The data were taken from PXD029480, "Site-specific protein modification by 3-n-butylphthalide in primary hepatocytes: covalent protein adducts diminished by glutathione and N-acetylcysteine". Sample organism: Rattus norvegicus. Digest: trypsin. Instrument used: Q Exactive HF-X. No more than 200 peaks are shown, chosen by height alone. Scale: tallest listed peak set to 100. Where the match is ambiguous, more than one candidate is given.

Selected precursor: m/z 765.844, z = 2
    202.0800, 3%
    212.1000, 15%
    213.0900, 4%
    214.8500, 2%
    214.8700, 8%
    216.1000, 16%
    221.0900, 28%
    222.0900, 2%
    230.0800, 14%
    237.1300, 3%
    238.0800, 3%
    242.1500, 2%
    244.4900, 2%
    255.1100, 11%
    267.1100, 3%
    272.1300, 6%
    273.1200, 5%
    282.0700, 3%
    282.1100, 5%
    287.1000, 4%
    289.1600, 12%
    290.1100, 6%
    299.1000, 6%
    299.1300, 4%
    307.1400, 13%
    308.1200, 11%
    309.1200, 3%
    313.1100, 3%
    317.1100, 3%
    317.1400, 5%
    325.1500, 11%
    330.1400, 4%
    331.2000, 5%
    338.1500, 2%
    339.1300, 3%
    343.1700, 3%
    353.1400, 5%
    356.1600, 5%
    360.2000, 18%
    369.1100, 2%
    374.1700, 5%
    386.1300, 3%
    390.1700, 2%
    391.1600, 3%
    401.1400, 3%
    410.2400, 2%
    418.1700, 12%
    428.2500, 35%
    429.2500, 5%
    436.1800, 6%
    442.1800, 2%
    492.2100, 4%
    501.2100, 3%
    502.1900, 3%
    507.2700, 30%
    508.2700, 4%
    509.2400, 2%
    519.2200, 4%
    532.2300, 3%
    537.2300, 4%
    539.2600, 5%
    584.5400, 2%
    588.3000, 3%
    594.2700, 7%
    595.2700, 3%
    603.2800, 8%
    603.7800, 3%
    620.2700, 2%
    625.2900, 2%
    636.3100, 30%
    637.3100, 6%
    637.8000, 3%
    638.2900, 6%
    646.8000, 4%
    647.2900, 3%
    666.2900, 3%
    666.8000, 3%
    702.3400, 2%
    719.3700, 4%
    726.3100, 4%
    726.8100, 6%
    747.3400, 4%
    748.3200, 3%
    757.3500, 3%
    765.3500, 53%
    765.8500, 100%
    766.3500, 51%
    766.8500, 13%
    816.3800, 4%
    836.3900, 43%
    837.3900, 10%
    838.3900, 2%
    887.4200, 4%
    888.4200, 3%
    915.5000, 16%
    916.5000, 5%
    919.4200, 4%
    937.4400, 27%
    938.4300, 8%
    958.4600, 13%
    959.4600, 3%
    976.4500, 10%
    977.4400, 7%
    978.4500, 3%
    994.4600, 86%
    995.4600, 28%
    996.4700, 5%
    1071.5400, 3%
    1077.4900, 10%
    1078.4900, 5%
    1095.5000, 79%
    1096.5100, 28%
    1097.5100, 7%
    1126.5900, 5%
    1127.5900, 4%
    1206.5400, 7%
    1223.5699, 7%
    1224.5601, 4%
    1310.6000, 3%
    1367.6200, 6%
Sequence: YGSQTGTAEEFANR
Confidence: 99%
Calculated monoisotopic mass: 1529.6746 Da; Share of listed intensity explained: 67%; Bond coverage: 11 of 13; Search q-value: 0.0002; Protein's organism: Rattus norvegicus; Residues the ladder does not order: A8-E9, N13-R14
What each peak is:
289.1600: y2
360.2000: y3
507.2700: y4
636.3100: y5
836.3900: y7
937.4400: y8
994.4600: y9
1095.5000: y10
1223.5699: y11
1310.6000: y12
1367.6200: y13
221.0900: b2
308.1200: b3
436.1800: b4
537.2300: b5
272.1300: y2-NH3
343.1700: y3-NH3
747.3400: y6-H2O
919.4200: y8-H2O
976.4500: y9-H2O
977.4400: y9-NH3
1077.4900: y10-H2O
539.2600: y10-H2O++
1206.5400: y11-NH3
603.2800: y11-H2O++
646.8000: y12-H2O++
647.2900: y12-NH3++
290.1100: b3-H2O
418.1700: b4-H2O
519.2200: b5-H2O
748.3200: b8-H2O
765.8500: parent++
216.1000: internal SQ
255.1100: internal GSQ-H2O
273.1200: internal GSQ
374.1700: internal GSQT
309.1200: b3 13C
508.2700: y4 13C
603.7800: y11-H2O++ 13C
637.3100: y5 13C
766.3500: parent++ 13C
766.8500: parent++ 13C2
837.3900: y7 13C
838.3900: y7 13C2
978.4500: y9-NH3 13C
995.4600: y9 13C
996.4700: y9 13C2
1078.4900: y10-H2O 13C
1096.5100: y10 13C
1097.5100: y10 13C2